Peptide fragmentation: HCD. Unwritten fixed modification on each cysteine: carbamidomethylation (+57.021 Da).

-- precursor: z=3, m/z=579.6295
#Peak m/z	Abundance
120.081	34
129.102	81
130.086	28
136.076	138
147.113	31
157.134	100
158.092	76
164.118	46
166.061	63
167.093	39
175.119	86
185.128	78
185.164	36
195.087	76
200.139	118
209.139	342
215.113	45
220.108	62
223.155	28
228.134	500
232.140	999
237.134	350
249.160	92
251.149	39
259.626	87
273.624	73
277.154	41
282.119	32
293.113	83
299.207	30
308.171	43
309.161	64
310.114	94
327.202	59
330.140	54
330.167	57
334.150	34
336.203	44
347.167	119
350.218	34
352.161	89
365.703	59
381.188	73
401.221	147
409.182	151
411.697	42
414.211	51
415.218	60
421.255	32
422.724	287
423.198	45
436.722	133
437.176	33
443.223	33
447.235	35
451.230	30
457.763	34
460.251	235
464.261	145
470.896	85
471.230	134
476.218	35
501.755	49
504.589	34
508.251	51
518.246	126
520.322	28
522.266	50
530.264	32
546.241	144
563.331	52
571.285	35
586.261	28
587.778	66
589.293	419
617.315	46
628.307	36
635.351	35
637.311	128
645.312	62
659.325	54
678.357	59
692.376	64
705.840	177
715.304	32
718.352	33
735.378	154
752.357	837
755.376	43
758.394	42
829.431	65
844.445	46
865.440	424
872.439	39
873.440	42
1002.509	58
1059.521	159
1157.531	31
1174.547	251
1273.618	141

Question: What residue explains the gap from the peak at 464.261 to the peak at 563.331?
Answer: Subtraction gives 99.070, which matches the residue mass of valine (V) (99.068).

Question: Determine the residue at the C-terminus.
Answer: Arginine [R].

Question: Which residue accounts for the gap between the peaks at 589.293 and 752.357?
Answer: gap=163.064; residue=tyrosine (Y); residue mass=163.063

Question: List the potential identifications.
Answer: (+43.01)-ALVHVDGHLYELDGR
Reliability: high

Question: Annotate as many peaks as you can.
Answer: 232.14 is y(2); 752.36 is y(6); 228.13 is b(2); 865.44 is y(7); 589.29 is y(5); 237.13 is int(VH); 209.14 is int(VH-CO); 1174.55 is y(10); 460.25 is y(4); 705.84 is y(12)^2+; 1059.52 is y(9); 735.38 is b(7); 409.18 is int(HVDG); 464.26 is b(4); 1273.62 is y(11); 136.08 is imm(Y); 471.23 is y(12)^3+ iso1; 436.72 is b(8)^2+; 637.31 is y(11)^2+; 347.17 is y(3); 200.14 is a(2); 310.11 is int(DGH); 249.16 is int(LY-CO); 352.16 is int(HVD); 175.12 is y(1); 470.90 is y(12)^3+; 293.11 is int(YE); 158.09 is y(1)-NH3; 195.09 is int(GH); 587.78 is y(10)^2+; 327.20 is b(3); 678.36 is b(6); 330.14 is y(3)-NH3; 563.33 is b(5); 414.21 is int(HLY); 501.76 is y(8)^2+; 844.45 is a(8); 423.20 is int(DGHL); 215.11 is y(2)-NH3; 336.20 is int(VHV); 755.38 is y(13)^2+; 308.17 is int(GHL); 873.44 is b(8) iso1; 277.15 is int(LY); 251.15 is int(HL); 872.44 is b(8); 167.09 is int(GH-CO); 628.31 is y(11)-H2O^2+; 571.29 is y(5)-H2O; 350.22 is int(LVH); 443.22 is y(4)-NH3; 530.26 is y(9)^2+; 1157.53 is y(10)-NH3; 451.23 is int(VHVD); 299.21 is a(3); 223.16 is int(HL-CO)